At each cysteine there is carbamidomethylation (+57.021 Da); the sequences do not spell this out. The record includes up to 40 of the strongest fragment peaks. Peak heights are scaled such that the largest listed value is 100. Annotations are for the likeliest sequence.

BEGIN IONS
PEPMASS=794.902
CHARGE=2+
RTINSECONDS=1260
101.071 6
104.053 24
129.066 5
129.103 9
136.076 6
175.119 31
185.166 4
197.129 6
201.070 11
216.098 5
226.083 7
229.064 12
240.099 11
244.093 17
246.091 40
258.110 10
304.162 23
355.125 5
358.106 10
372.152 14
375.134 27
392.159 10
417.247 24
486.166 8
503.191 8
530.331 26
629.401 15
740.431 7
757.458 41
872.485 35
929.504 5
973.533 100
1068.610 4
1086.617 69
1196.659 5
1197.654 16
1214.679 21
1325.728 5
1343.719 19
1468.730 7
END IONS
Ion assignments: Q immonium 101.071, M immonium 104.053, y1 175.119, internal NE-CO 216.098, internal NE-H2O 226.083, b2-NH3 229.064, internal EQ-H2O 240.099, internal NE 244.093, b2 246.091, internal EQ 258.110, y2 304.162, b3-NH3 358.106, internal NEQ 372.152, b3 375.134, y3 417.247, b4-NH3 486.166, b4 503.191, y4 530.331, y5 629.401, y6-NH3 740.431, y6 757.458, y7 872.485, y8 973.533, y9-H2O 1068.610, y9 1086.617, y10-H2O 1196.659, y10-NH3 1197.654, y10 1214.679, y11 1343.719
Proposed sequence: MNEQLTDQVLIER
Certainty: near certain
Modifications: none
Theoretical neutral mass: 1587.7927 Da
Intensity explained: 90%
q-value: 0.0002
Protein match: RNA polymerase sigma-E factor (VC_2467, Q9KPA6)
Residues: 1-13
Taxon: Vibrio cholerae
Order taken from the database: M1-N2

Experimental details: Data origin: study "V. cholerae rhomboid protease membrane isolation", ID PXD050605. Sample from Vibrio cholerae O1 biovar El Tor str. N16961. Experimental condition: strain: N16961; material: membrane fraction; fraction: gel band 10. The digesting enzyme was trypsin. Instrument of acquisition: Orbitrap Fusion Lumos.